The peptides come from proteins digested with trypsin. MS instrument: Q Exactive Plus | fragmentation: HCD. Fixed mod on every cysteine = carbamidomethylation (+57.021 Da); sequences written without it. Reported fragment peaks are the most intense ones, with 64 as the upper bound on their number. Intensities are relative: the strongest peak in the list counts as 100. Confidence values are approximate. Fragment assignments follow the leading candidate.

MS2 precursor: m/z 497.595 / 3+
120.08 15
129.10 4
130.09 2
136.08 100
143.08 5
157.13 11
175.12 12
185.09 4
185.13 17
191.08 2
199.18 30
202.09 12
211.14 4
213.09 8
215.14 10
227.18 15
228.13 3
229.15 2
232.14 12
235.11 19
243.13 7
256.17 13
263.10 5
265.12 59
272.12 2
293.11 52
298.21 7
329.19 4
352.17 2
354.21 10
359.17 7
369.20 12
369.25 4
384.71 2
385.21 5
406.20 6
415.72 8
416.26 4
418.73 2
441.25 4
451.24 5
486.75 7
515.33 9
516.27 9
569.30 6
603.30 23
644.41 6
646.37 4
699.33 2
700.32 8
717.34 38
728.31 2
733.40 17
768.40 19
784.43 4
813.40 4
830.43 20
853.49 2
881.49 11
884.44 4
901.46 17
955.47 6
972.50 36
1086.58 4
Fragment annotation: y1 +R 175.12, y2 +G 232.14, y3 +H 369.20, y4 +F 516.27, y5 +S 603.30, y6 +N 717.34, y6++ 359.17, y7 +L 830.43, y7++ 415.72, y8 +A 901.46, y8++ 451.24, y9 +A 972.50, y9++ 486.75, b2 +YE 293.11, b3 +I 406.20, y3-NH3 352.17, y6-H2O 699.33, y6-NH3 700.32, y7-NH3 813.40, y8-NH3 884.44, y9-NH3 955.47, a2 265.12, int AA 143.08, int IA-CO 157.13, int IA 185.13, int II-CO 199.18, int EI-CO 215.14, int II 227.18, int LN 228.13, int SF 235.11, int EI 243.13, int IAA 256.17, int IIA 298.21, int IIAA 369.25, immonium F 120.08, immonium Y 136.08
Proposed sequence: YEIIAALNSFHGR, confident
Mods: none
Elemental formula: C68H103N19O19
Monoisotopic mass: 1489.7678 Da
Matched intensity: 79%
Cleavages seen: 11 of 12